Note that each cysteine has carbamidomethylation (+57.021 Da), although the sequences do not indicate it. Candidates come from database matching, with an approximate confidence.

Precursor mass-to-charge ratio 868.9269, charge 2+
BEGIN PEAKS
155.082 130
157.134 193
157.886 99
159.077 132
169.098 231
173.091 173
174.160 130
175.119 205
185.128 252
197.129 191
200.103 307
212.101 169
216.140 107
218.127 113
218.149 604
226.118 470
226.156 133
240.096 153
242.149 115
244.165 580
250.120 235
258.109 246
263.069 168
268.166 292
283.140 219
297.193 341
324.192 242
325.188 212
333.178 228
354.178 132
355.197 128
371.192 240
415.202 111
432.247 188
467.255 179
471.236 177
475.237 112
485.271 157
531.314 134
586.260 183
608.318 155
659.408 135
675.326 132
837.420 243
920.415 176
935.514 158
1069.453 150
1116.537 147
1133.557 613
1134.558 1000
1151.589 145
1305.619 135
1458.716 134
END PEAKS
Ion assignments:
197.129 → a2
218.149 → y2
324.192 → b3
333.178 → y3
432.247 → y4
471.236 → b4
531.314 → y5
586.260 → b5
659.408 → y6
935.514 → y8
1134.558 → y10-NH3
1151.589 → y10
1305.619 → b11
Ranked matches:
1. (pyro)-QLVM(ox)DSEEFKVVDAK (99%)
Modifications: cyclisation to pyroglutamate on the N-terminus and oxidation on M4
Theoretical neutral mass: 1735.8339 Da
Explained intensity: 30%
Cleavages seen: 9 of 14
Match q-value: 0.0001
Species: Cupriavidus metallidurans
Stretches of unproven order: Q1-V3, S6-E7, E8-F9, A14-K15

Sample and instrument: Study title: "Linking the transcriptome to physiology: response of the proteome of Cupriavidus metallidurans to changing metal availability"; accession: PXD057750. Derived from Cupriavidus metallidurans CH34. The peptides result from digestion with trypsin. The fragmentation method was HCD, and the measurements were made on Orbitrap Exploris 480.